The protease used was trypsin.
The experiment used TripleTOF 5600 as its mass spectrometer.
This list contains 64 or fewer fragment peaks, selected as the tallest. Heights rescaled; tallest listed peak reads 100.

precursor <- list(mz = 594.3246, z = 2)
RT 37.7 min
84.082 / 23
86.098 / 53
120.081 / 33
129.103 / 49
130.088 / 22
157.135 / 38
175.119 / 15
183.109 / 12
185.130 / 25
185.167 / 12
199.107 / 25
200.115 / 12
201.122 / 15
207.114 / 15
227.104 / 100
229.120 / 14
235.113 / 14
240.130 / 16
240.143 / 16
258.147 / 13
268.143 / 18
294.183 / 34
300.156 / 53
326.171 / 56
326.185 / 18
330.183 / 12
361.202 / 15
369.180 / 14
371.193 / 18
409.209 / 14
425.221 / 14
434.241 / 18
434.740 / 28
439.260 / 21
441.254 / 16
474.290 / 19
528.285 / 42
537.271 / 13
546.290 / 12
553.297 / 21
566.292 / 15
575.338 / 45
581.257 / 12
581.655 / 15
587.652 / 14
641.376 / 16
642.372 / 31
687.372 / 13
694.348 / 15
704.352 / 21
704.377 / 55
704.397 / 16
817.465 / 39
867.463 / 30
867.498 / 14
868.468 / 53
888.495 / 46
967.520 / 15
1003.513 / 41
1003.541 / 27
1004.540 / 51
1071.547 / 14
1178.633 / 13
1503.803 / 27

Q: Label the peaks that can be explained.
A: imm(L/I) at 86.098, a2 at 157.135, y1 at 175.119, b2 at 185.130, b3 at 300.156, y2 at 361.202, b4 at 371.193, y3 at 474.290, y4 at 575.338, y5 at 704.377, y6 at 817.465, y7 at 888.495, y8 at 1003.513

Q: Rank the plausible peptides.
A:
1) ALDALETIWR, very high
Likely co-fragmented peptide: EKPEVLNTPELSFFK, 3+, precursor 593.32. Ions: b2 at 258.147, y2 at 294.183, y3 at 441.254, y4 at 528.285, y5 at 641.376, y7 at 867.463